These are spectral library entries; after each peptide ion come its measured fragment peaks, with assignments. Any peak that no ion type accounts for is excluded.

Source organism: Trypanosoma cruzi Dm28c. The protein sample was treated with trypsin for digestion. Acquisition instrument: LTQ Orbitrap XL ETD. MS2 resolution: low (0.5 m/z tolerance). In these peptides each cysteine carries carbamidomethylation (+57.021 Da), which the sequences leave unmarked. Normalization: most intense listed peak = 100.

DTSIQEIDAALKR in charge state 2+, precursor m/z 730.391
Ion at 286.0, int. 15 [b3-H2O]
Ion at 303.2, int. 4 [y2]
Ion at 399.1, int. 12 [b4-H2O]
Ion at 416.2, int. 7 [y3]
Ion at 458.2, int. 4 [y8++]
Ion at 487.3, int. 11 [y4]
Ion at 488.4, int. 4 [y4 M+1]
Ion at 522.4, int. 7 [y9++]
Ion at 558.3, int. 71 [y5]
Ion at 559.4, int. 19 [y5 M+1]
Ion at 579.0, int. 18 [y10++]
Ion at 622.5, int. 28 [y11++]
Ion at 656.3, int. 15 [y6-NH3 or b6-H2O]
Ion at 673.2, int. 100 [y6 or y12++]
Ion at 769.4, int. 8 [b7-H2O]
Ion at 786.5, int. 52 [y7]
Ion at 787.5, int. 26 [y7 M+1]
Ion at 897.5, int. 5 [y8-H2O]
Ion at 902.4, int. 6 [b8]
Ion at 915.5, int. 62 [y8]
Ion at 916.5, int. 28 [y8 M+1]
Ion at 1025.5, int. 7 [y9-H2O]
Ion at 1026.5, int. 19 [b10-H2O]
Ion at 1043.5, int. 56 [y9]
Ion at 1044.5, int. 27 [b10]
Ion at 1045.5, int. 6 [b10 M+1]
Ion at 1156.6, int. 8 [y10]
Ion at 1157.7, int. 5 [y10 M+1]
Chance of being right: 0.99